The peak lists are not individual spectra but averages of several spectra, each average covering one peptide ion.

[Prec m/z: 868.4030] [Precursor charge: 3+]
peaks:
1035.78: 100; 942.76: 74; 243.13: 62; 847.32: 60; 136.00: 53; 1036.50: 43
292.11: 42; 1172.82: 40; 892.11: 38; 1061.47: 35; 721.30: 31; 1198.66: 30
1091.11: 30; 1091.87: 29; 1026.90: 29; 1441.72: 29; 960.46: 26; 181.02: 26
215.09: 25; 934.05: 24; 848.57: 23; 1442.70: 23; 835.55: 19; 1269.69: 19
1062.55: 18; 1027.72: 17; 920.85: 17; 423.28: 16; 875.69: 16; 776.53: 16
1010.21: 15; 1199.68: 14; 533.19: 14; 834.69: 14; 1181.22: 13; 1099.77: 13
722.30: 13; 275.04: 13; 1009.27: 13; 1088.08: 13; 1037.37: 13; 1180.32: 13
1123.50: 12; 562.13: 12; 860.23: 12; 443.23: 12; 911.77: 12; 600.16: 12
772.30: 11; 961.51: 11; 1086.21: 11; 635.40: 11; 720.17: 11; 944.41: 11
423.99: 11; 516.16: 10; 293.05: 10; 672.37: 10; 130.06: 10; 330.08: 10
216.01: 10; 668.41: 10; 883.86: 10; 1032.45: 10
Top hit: LEYQWTNNIGDAHTIGTRPDNGM
Confidence in the match: 0.99
Mods: none
Molecular formula: C111H167N33O38S
Matched intensity: 55%
Cleavages seen: 12 of 22
Protein: Outer membrane protein A (ompA, P0A910)
Organism: Escherichia coli
Order not shown by the fragments: L1-E2, N7-I9, G10-D11, G16-R18, P19-M23
Peak assignments: y19 2+ (1035.78), y18 2+ (942.76), b2 (243.13), y8 (847.32), imm(Y) (136.00), y17 2+ (892.11), y10 (1061.47), y14 2+ (721.30), y11 (1198.66), y14 (1441.72), y9 (960.46), a2 (215.09), y14 M+1 (1442.70), y12 (1269.69), y10 M+1 (1062.55), y11 M+1 (1199.68), y5 (533.19), y21 2+ (1181.22), y20 2+ (1099.77), y11 2+ (600.16), y7-H2O or b13 2+ (772.30), y9 M+1 (961.51), y12 2+ (635.40), b5 (720.17), y12 3+ or y8 2+ (423.99), y5-NH3 or b4-H2O (516.16), y6-NH3 (672.37), b8-NH3 (1032.45)

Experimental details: The biological source of the sample is Escherichia coli. Ion dissociation was performed by HCD. MS2 resolution: low (0.5 m/z tolerance).